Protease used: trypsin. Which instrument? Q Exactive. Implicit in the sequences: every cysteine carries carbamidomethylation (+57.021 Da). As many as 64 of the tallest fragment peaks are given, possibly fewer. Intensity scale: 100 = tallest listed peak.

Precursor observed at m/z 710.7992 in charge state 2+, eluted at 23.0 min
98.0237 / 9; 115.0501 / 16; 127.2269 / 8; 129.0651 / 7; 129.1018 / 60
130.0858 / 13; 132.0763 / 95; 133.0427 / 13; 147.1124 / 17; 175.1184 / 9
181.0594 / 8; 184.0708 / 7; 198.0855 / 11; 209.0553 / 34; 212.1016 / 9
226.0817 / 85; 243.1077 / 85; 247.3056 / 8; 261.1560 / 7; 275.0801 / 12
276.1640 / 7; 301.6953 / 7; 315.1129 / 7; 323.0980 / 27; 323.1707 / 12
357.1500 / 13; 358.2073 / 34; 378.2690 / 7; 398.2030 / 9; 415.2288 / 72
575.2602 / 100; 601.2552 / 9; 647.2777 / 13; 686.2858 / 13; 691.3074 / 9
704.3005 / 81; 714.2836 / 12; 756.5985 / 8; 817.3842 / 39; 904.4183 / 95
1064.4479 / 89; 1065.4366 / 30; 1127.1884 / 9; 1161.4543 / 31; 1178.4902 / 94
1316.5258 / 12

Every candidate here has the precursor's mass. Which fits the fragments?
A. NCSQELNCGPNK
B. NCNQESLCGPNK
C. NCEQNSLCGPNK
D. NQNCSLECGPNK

D fits best. b and y ions that find a matching peak: 6 for A, 7 for B, 6 for C and 12 for D.

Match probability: 0.99
Assignments:
mz,ion
575.2602,y5
904.4183,y8
1178.4902,y10
1064.4479,y9
243.1077,b2
226.0817,b2-NH3
704.3005,y6
415.2288,y4
129.1018,y1-H2O
817.3842,y7
358.2073,y3
1161.4543,y10-NH3
147.1124,y1
686.2858,y6-H2O
133.0427,Imm-C(cam)
130.0858,y1-NH3
357.1500,b3
275.0801,NC internal
212.1016,PN internal
398.2030,y4-NH3
261.1560,y2
315.1129,CGP internal